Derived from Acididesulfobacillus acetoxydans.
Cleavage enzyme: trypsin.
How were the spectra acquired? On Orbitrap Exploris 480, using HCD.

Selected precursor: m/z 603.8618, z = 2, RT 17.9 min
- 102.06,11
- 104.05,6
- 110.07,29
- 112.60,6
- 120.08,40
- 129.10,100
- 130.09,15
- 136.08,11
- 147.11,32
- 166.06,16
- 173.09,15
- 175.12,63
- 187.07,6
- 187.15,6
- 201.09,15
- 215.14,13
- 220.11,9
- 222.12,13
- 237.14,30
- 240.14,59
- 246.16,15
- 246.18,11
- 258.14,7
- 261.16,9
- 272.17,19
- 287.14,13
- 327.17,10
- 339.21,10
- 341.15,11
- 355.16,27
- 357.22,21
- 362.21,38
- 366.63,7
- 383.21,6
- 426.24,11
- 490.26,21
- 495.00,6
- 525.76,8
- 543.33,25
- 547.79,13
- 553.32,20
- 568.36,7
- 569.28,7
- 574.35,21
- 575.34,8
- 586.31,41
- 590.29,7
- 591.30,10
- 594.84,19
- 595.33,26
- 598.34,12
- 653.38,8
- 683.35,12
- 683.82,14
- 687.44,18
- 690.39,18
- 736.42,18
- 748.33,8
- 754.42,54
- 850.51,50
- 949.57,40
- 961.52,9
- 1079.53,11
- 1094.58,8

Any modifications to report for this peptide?
No modifications to list.

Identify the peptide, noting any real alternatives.
EKVYITNIVK, 99%

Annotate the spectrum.
147.11 (y1), 246.18 (y2), 574.35 (y5), 687.44 (y6), 850.51 (y7), 949.57 (y8), 258.14 (b2), 357.22 (b3), 961.52 (b8), 129.10 (y1-18), 130.09 (y1-17), 240.14 (b2-18), 339.21 (b3-18), 102.06 (a1), 136.08 (Y immonium)

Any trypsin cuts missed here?
Cleavage did not occur after K2; the total is 1.

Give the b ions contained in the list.
b2, b3 and b8.

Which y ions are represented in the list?
y1, y2, y5, y6, y7 and y8.